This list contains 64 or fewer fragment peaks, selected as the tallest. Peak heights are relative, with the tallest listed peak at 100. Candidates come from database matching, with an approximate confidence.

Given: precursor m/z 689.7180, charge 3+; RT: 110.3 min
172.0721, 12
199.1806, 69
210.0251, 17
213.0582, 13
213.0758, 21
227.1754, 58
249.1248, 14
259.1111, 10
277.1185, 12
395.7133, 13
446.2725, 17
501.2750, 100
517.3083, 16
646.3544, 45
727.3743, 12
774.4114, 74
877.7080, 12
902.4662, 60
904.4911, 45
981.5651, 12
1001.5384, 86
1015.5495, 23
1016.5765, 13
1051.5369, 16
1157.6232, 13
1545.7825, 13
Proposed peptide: LLILEEAQAALQQEASALR [99%]
Mods: none | Formula: C90H155N25O30 | Monoisotopic mass: 2066.1372 Da | Error: -2.4 ppm | Matched intensity: 49% | Cleavages seen: 9 of 18 | Species: Homo sapiens | Stretches of unproven order: I3-Q8, S16-R19
Peak assignments:
172.0721, 12 n/a
199.1806, 69 a2
210.0251, 17 n/a
213.0582, 13 n/a
213.0758, 21 n/a
227.1754, 58 b2
249.1248, 14 n/a
259.1111, 10 n/a
277.1185, 12 n/a
395.7133, 13 n/a
446.2725, 17 y4
501.2750, 100 n/a
517.3083, 16 y5
646.3544, 45 y6
727.3743, 12 n/a
774.4114, 74 y7
877.7080, 12 n/a
902.4662, 60 y8
904.4911, 45 n/a
981.5651, 12 b9
1001.5384, 86 n/a
1015.5495, 23 y9
1016.5765, 13 n/a
1051.5369, 16 n/a
1157.6232, 13 y11
1545.7825, 13 n/a

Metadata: The sample originates from Homo sapiens. Conditions of this sample: material: lung tissue; clinical group: adjacent non-malignant lung tissue; method: nanoLC-MS/MS, Q Exactive Plus, data-dependent, label-free. Digestion protease: trypsin. Fragmentation mode: HCD.